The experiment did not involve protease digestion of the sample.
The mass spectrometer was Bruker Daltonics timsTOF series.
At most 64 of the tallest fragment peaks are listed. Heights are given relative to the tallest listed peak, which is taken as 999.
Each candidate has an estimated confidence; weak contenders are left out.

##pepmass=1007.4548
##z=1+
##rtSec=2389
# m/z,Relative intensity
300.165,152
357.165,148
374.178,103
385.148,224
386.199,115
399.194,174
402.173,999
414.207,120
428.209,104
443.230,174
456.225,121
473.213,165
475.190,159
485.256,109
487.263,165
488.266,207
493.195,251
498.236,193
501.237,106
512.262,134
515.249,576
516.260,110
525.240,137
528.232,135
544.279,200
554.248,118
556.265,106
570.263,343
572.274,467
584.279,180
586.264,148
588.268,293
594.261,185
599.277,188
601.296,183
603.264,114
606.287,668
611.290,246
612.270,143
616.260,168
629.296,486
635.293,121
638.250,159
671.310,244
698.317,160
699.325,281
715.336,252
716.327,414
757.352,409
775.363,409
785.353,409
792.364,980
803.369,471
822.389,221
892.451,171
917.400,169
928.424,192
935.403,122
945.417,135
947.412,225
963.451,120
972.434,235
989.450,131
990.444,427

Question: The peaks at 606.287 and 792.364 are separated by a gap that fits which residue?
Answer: Observed difference: 186.077. Matching residue: tryptophan (W). Residue mass: 186.079.

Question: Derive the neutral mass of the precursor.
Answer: 1006.448 Da, found by subtracting 1.00728 from the m/z and multiplying the difference by 1.

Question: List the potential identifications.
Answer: SQWLGGSSW, probability 99%

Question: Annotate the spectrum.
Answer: 300.165 (internal WL) | 374.178 (a3) | 402.173 (b3) | 414.207 (internal WLGG) | 475.190 (y5-H2O) | 487.263 (a4) | 493.195 (y5) | 498.236 (b4-NH3) | 515.249 (b4) | 516.260 (b4 isotope) | 544.279 (a5) | 554.248 (b5-H2O) | 572.274 (b5) | 588.268 (y6-H2O) | 601.296 (a6) | 606.287 (y6) | 611.290 (b6-H2O) | 612.270 (b6-NH3) | 629.296 (b6) | 698.317 (b7-H2O) | 699.325 (b7-NH3) | 716.327 (b7) | 775.363 (a8) | 785.353 (b8-H2O) | 792.364 (y7) | 803.369 (b8) | 989.450 (parent-H2O) | 990.444 (parent-NH3)

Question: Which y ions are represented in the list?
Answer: y5, y6 and y7.

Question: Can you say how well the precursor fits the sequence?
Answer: Calculation gives m/z 1007.4581, hence an error of -3.3 ppm.

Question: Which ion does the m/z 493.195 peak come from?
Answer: m/z 493.195 is y5: the last 5 residues (GGSSW), charge 1+.